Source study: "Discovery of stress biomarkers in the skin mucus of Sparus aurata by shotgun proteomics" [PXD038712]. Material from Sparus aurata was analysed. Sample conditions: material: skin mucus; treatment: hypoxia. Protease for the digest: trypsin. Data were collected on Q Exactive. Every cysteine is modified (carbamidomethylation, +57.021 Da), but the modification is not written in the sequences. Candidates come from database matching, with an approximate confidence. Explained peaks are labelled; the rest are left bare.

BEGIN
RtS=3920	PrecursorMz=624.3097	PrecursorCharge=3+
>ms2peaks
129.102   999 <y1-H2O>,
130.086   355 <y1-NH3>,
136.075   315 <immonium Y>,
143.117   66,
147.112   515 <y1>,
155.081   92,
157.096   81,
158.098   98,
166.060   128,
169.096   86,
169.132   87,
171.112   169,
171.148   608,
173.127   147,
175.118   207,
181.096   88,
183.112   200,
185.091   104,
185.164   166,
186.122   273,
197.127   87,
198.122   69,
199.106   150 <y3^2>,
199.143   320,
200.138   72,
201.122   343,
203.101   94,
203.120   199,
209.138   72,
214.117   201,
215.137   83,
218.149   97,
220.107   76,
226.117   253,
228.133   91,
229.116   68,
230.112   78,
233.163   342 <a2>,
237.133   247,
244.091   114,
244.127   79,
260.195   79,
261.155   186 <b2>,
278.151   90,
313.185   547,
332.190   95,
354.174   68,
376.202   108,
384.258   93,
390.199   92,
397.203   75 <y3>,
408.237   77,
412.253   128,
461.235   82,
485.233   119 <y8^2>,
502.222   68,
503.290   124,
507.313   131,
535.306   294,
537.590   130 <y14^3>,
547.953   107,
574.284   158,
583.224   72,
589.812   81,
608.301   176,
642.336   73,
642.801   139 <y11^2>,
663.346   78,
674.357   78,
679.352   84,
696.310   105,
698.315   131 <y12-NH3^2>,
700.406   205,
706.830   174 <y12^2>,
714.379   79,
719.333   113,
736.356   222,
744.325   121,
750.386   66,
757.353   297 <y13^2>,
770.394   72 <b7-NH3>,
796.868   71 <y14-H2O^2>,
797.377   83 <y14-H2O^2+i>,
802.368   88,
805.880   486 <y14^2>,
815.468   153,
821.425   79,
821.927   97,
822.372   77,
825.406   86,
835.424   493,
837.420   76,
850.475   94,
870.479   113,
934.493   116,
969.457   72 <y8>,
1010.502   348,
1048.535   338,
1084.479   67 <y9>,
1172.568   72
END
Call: LFPTQSLDGRETESYK
How sure: 99%
Modifications: none
Molecular formula: C82H127N21O29
Monoisotopic mass: 1869.9109 Da
Intensity explained: 30%
Source protein: Serine/threonine-protein kinase MRCK alpha (CDC42BPA, A0A671WHU1)
Protein positions: 1318-1333
Observed mass: 1869.907 Da
Order taken from the database: L1-F2, S6-L7, G9-E13, S14-Y15